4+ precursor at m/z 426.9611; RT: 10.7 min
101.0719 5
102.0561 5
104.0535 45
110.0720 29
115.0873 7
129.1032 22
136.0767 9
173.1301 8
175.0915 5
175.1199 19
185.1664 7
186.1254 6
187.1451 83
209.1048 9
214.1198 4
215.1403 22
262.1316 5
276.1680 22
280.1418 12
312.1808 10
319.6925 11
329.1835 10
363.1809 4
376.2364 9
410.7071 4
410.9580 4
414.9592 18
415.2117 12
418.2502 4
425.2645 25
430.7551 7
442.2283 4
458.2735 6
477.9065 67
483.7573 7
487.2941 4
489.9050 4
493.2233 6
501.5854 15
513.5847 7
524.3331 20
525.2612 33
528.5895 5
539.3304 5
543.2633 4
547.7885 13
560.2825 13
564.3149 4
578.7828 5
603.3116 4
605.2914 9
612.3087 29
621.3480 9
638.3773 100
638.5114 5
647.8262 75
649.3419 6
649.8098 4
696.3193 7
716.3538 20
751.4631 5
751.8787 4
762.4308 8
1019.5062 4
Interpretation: MAAHAEQIREYETR
Confidence: 99%
Next best: none found
Modifications: none
Precursor error: +6.1 ppm
Matched intensity: 45%
Cleavages seen: 9 of 13
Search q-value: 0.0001
From protein: Sporulation stage V, protein R (DEACI_1902, A0A8S0W329)
Position in protein: 128-141
Protein's organism: Acididesulfobacillus acetoxydans
Observed mass: 1703.815 Da
Order not fixed by the main ion series: I8-E12
Annotation:
101.0719 5 immonium Q
102.0561 5 immonium E
104.0535 45 immonium M
110.0720 29 immonium H
115.0873 7 ?
129.1032 22 ?
136.0767 9 immonium Y
173.1301 8 ?
175.0915 5 a2
175.1199 19 y1
185.1664 7 ?
186.1254 6 ?
187.1451 83 ?
209.1048 9 AH internal
214.1198 4 ?
215.1403 22 ?
262.1316 5 ?
276.1680 22 y2
280.1418 12 AAH internal
312.1808 10 ?
319.6925 11 ?
329.1835 10 ?
363.1809 4 ?
376.2364 9 ?
410.7071 4 ?
410.9580 4 ?
414.9592 18 ?
415.2117 12 ?
418.2502 4 ?
425.2645 25 ?
430.7551 7 ?
442.2283 4 AEQI internal
458.2735 6 ?
477.9065 67 y11^3
483.7573 7 y7^2
487.2941 4 ?
489.9050 4 ?
493.2233 6 ?
501.5854 15 y12^3
513.5847 7 ?
524.3331 20 ?
525.2612 33 y13^3
528.5895 5 ?
539.3304 5 ?
543.2633 4 ?
547.7885 13 y8^2
560.2825 13 ?
564.3149 4 ?
578.7828 5 ?
603.3116 4 ?
605.2914 9 ?
612.3087 29 y9^2
621.3480 9 ?
638.3773 100 ?
638.5114 5 ?
647.8262 75 y10^2
649.3419 6 ?
649.8098 4 ?
696.3193 7 ?
716.3538 20 y11^2
751.4631 5 ?
751.8787 4 y12^2
762.4308 8 ?
1019.5062 4 ?

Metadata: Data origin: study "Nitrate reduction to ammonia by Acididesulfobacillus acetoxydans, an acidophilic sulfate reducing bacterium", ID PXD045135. This one is from Acididesulfobacillus acetoxydans. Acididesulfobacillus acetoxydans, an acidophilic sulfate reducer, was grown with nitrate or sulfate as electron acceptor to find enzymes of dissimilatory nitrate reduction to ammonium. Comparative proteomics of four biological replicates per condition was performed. Sample details: strain: DSM 29876; material: cells; medium: anoxic basal medium with glycerol and yeast extract; time: mid-exponential phase; treatment: sulfate as electron acceptor (20 mM sulfate). Proteolysis was carried out with trypsin. Instrument = Orbitrap Exploris 480; fragmentation = HCD.